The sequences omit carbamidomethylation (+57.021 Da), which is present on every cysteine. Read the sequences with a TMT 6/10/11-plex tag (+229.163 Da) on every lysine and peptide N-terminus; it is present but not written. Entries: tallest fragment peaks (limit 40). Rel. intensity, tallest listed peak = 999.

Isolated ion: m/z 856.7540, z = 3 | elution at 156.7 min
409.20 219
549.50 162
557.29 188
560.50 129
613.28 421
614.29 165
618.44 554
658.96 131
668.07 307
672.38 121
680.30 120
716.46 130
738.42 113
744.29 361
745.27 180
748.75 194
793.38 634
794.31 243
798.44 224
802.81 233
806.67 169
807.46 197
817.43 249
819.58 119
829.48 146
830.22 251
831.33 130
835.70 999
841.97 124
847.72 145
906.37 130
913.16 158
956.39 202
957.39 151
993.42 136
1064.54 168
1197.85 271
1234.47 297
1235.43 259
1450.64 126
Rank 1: TIIDM(ox)SSANGVDYVIMGM(ox)PHR [80%]; alternatively TIIDM(ox)SSANGVDYVIM(ox)GMPHR [15%]
The site of the modification is ambiguous.
Protein match: 2-oxoglutarate dehydrogenase complex component E1 (Ogdh, Q60597)
Fragment assignments, assuming the first: 409.20 [y3], 557.29 [b3], 560.50 [y9++], 613.28 [y5], 614.29 [y5 isotope], 618.44 [b10++], 658.96 [b11-H2O++ or y11-NH3++], 668.07 [b11++], 672.38 [b4], 716.46 [b12-H2O++], 744.29 [y6], 745.27 [y6 isotope], 906.37 [b6], 913.16 [b15++], 956.39 [y8], 957.39 [y8 isotope], 993.42 [b7], 1064.54 [b8], 1197.85 [b20++], 1234.47 [y10], 1235.43 [y10 isotope]

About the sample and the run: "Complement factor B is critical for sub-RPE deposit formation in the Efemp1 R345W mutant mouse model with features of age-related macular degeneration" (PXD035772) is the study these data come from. Source species: Mus musculus. The digest was prepared with trypsin. Instrument: Orbitrap Fusion Lumos (fragmentation by CID). Fragment tolerance: 0.5 m/z.